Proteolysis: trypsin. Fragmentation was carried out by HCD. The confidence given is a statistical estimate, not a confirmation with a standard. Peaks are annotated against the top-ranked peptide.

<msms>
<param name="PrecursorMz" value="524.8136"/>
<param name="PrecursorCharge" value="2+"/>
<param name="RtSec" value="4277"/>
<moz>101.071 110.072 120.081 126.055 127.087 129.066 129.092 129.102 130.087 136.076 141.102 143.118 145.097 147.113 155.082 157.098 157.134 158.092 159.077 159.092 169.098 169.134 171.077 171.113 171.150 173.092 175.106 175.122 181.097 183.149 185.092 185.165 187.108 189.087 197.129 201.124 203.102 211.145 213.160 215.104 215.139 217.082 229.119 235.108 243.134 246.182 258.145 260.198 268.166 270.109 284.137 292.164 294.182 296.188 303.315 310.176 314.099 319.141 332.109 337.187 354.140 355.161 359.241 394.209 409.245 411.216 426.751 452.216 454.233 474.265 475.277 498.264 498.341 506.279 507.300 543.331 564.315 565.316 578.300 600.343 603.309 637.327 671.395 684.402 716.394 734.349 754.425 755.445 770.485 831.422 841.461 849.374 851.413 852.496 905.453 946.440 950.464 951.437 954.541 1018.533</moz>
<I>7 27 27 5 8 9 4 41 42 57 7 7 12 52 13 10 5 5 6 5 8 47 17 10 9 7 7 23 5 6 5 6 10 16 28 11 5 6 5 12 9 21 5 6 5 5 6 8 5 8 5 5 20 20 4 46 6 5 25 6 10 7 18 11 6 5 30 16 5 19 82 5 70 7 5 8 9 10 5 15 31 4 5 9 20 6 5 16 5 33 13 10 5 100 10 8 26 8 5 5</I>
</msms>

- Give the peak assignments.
  175.122 = y1, 498.341 = y4, 684.402 = y6, 755.445 = y7, 852.496 = y8, 426.751 = y8++, 475.277 = y9++, 197.129 = b2, 294.182 = b3, 158.092 = y1-NH3, 169.134 = a2, 337.187 = internal-PPAA, 355.161 = internal-PAAD, 452.216 = internal-PPAAD

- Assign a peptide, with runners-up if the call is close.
  VPPAADPLLR (prob. 99%)
Probable second peptide in the scan: TDDLEDALR [z=2] - 217.082 = b2, 332.109 = b3, 359.241 = y3, 474.265 = y4, 603.309 = y5, 716.394 = y6, 831.422 = y7